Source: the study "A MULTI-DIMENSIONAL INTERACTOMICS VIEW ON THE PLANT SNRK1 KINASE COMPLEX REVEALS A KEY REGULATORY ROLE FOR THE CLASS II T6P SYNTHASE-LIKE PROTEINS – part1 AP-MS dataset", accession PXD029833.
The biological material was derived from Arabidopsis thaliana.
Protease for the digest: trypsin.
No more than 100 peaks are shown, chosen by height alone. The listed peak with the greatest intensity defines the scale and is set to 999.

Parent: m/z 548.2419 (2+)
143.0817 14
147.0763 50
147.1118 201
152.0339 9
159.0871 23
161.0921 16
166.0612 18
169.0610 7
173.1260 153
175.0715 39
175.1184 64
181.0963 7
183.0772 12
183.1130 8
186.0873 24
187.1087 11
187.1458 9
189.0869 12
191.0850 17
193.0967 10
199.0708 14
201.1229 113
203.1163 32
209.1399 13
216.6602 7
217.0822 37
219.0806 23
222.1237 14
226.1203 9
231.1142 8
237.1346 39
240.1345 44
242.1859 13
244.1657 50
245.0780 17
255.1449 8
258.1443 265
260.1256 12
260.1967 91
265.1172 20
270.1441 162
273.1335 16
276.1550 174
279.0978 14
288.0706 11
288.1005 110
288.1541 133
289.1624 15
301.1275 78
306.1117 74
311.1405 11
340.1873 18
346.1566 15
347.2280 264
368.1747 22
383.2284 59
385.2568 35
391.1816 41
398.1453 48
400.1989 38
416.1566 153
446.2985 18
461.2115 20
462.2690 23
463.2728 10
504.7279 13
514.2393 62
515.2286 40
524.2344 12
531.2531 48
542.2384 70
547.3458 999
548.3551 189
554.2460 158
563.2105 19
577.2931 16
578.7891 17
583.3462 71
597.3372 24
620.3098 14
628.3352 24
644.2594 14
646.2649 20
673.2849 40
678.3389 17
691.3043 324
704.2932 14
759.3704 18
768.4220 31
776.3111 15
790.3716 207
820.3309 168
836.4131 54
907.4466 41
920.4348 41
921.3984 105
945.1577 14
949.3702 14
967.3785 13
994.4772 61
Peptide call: SSMVHYDEK, 99%
Modified residues: none
Molecular formula: C46H70N12O17S
Precursor mass error: -0.9 ppm
Bond coverage: 8 of 8
Measured neutral mass: 1094.469 Da
Order not fixed by the main ion series: none
Fragment matches: 147.0763 [a2], 147.1118 [y1], 175.0715 [b2], 191.0850 [int SM-CO], 209.1399 [int VH-CO], 217.0822 [int DE-CO], 219.0806 [int SM], 231.1142 [int MV], 237.1346 [int VH], 245.0780 [int DE], 258.1443 [y2-H2O], 273.1335 [int HY-CO], 276.1550 [y2], 279.0978 [int YD], 288.1005 [b3-H2O], 301.1275 [int HY], 306.1117 [b3], 346.1566 [y5^2+], 368.1747 [int MVH], 391.1816 [y3], 400.1989 [int VHY], 416.1566 [int HYD], 461.2115 [y7^2+], 504.7279 [y8^2+], 515.2286 [int VHYD], 542.2384 [b5], 554.2460 [y4], 691.3043 [y5], 790.3716 [y6], 820.3309 [b7], 949.3702 [b8]